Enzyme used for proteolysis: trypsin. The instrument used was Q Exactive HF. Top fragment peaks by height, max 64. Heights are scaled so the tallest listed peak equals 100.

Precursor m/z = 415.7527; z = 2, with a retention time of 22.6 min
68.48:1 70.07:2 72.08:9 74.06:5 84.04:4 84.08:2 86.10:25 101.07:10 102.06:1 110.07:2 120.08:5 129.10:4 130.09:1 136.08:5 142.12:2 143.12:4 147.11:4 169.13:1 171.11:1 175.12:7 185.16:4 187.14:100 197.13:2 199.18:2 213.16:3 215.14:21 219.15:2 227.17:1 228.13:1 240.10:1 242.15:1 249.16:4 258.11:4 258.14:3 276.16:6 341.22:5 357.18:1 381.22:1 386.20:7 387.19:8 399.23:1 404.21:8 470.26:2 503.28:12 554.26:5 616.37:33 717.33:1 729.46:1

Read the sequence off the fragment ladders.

The 2+ precursor at m/z 415.7527 corresponds to a neutral mass of 829.491 Da.

Reading the y ions from the C-terminus, with water plus a proton (19.018) as the start:
y1 147.11: +128.09 = K
y2 276.16: +129.05 = E
y3 404.21: +128.05 = Q
y4 503.28: +99.07 = V
y5 616.37: +113.09 = L/I
y6 729.46: +113.09 = L/I
Last y ion to MH+: 101.04 = T

The match is TIIVQEK (calculated mass 829.491 Da). The masses do not tell L from I, so that choice is not read from the ladders.

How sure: very high, 99%
Identified fragments:
147.11 → y1
276.16 → y2
404.21 → y3
503.28 → y4
616.37 → y5
729.46 → y6
215.14 → b2
129.10 → y1-H2O
130.09 → y1-NH3
258.14 → y2-H2O
386.20 → y3-H2O
387.19 → y3-NH3
197.13 → b2-H2O
74.06 → a1
187.14 → a2
185.16 → int IV-CO
199.18 → int II-CO
213.16 → int IV
227.17 → int II
228.13 → int VQ
240.10 → int QE-H2O
258.11 → int QE
341.22 → int IVQ
357.18 → int VQE
470.26 → int IVQE
72.08 → imm. V
84.04 → imm. E-H2O
84.08 → imm. K-NH3
86.10 → imm. L/I
101.07 → imm. Q
102.06 → imm. E